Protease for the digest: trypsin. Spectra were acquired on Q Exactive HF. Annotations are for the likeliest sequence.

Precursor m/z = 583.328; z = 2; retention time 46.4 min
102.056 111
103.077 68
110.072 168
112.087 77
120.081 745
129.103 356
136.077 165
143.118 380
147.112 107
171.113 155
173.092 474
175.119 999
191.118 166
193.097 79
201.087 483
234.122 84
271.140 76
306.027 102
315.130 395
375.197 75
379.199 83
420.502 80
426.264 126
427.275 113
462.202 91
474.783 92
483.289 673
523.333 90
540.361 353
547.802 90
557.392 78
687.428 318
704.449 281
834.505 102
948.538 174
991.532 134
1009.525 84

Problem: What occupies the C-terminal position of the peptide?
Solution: That is arginine (R).

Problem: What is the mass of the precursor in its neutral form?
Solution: Take the m/z, subtract 1.00728, multiply what remains by 2, and you get 1164.641 Da.

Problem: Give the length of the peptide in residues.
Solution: Residues: 9.

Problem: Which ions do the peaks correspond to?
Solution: 175.119: y1 +R | 557.392: y4 +ILR | 704.449: y5 +F | 426.264: y6^2+ +F | 483.289: y7^2+ +N | 547.802: y8^2+ +E | 201.087: b2 +AE | 315.130: b3 +N | 462.202: b4 +F | 991.532: b8 | 427.275: y3-17 | 540.361: y4-17 | 687.428: y5-17 | 834.505: y6-17 | 948.538: y7-17 | 474.783: y7-17^2+ | 173.092: a2 | 102.056: imm E | 112.087: imm R-17 | 120.081: imm F

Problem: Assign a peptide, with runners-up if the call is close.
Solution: AENFFILRR
Posterior probability: 99%
Alternative assignments: -

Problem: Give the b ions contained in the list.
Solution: b2, b3, b4 and b8.

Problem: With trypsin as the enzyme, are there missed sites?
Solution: Yes; the enzyme missed 1, after R8.

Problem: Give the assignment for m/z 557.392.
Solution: The peak at m/z 557.392 is the ion y4, which here means the last 4 residues (ILRR), charge 1+.